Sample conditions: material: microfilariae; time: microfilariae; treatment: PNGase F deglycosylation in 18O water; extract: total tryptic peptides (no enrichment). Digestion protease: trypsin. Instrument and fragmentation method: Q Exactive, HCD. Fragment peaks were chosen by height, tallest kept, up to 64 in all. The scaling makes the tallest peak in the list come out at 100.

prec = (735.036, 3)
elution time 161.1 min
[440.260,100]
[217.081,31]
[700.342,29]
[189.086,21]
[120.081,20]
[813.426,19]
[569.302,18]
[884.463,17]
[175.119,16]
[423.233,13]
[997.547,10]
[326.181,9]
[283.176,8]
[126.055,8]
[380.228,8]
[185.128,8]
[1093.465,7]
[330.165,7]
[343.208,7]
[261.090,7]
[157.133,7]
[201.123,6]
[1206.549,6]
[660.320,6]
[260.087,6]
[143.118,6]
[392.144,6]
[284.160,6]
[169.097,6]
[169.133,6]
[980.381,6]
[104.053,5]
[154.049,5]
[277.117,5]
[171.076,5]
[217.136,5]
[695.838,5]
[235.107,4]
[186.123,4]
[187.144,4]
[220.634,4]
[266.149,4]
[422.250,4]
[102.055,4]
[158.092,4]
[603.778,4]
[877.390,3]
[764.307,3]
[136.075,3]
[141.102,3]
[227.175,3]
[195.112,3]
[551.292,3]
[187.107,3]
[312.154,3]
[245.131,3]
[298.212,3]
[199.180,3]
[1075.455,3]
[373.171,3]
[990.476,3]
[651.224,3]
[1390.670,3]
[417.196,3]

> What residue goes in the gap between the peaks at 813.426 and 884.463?
The difference is 71.037, which corresponds to alanine (A), residue mass 71.037.

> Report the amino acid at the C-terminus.
R, that is, arginine.

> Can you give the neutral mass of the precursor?
2202.086 Da; that is (m/z − 1.00728) times 3.

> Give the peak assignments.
{"y4": 440.260, "b2": 217.081, "y6": 700.342, "a2": 189.086, "immonium F": 120.081, "y7": 813.426, "y5": 569.302, "y8": 884.463, "y1": 175.119, "y4-NH3": 423.233, "y9": 997.547, "y3-NH3": 326.181, "int(LA)": 185.128, "b10": 1093.465, "b3": 330.165, "y3": 343.208, "int(ME)": 261.090, "int(LA-CO)": 157.133, "int(LS)": 201.123, "b11": 1206.549, "int(SGD)": 260.087, "int(DFE)": 392.144, "int(PA)": 169.097, "b9": 980.381, "immonium M": 104.053, "int(FE)": 277.117, "int(LM-CO)": 217.136, "y4++": 220.634, "int(PPA)": 266.149, "y4-H2O": 422.250, "immonium E": 102.055, "y1-NH3": 158.092, "int(PA-CO)": 141.102, "int(LI)": 227.175, "int(PP)": 195.112, "y5-H2O": 551.292, "b3-H2O": 312.154, "int(LM)": 245.131, "int(ILA)": 298.212, "int(LI-CO)": 199.180, "b10-H2O": 1075.455, "int(LSGD)": 373.171, "b13": 1390.670, "b4": 417.196}

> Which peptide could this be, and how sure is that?
SELSGDFEDLILALMEPPAR 0.99